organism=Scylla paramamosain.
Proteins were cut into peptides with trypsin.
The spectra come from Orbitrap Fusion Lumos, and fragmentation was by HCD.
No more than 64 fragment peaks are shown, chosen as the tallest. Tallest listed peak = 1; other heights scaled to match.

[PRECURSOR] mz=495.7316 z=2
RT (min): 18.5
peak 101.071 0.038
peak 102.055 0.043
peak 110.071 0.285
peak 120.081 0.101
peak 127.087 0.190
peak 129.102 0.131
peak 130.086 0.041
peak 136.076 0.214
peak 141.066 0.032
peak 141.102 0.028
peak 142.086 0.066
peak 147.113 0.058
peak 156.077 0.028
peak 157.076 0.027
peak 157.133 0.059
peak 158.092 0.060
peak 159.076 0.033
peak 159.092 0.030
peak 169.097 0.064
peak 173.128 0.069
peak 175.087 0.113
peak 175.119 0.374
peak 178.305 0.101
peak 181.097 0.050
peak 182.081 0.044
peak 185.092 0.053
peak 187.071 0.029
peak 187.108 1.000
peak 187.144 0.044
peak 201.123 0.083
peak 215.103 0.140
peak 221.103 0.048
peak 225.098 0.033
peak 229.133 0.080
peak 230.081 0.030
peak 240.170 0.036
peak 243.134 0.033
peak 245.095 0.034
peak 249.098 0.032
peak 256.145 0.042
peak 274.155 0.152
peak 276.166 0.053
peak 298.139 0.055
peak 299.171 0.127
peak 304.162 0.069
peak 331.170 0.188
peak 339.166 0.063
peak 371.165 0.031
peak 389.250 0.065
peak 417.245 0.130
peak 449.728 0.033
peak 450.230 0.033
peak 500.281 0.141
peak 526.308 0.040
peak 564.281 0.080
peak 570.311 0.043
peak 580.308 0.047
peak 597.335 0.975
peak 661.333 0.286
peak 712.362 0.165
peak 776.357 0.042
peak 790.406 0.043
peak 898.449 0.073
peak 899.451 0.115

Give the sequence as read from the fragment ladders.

Converting the precursor at m/z 495.7316 (2+) to neutral mass gives 989.449 Da.

Reading the y ions from the C-terminus, with water plus a proton (19.018) as the start:
y1 175.119: +156.101 = R
y2 304.162: +129.043 = E
y3 417.245: +113.083 = L/I
y4 564.281: +147.036 = M(+15.99)
y5 661.333: +97.052 = P
y6 776.357: +115.024 = D
Taking the last y ion from MH+ leaves 214.10 = tentatively D + V, order unknown

Result: [gap 214.10]DPM[+15.9949]LER, incomplete where a mass is shown. Read L as L or I.

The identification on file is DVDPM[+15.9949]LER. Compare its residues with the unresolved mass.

214.10 Da is DV, whose residues add up to 214.095.
Calculated mass 989.449 Da; observed 989.449 Da.

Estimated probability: 99%
Identified fragments: 175.12 y1, 304.16 y2, 417.25 y3, 564.28 y4, 661.33 y5, 331.17 y5²⁺, 776.36 y6, 215.10 b2, 158.09 y1-NH3, 500.28 y4-CH4SO, 597.34 y5-CH4SO, 299.17 y5-CH4SO²⁺, 712.36 y6-CH4SO, 187.11 a2, 102.06 immonium E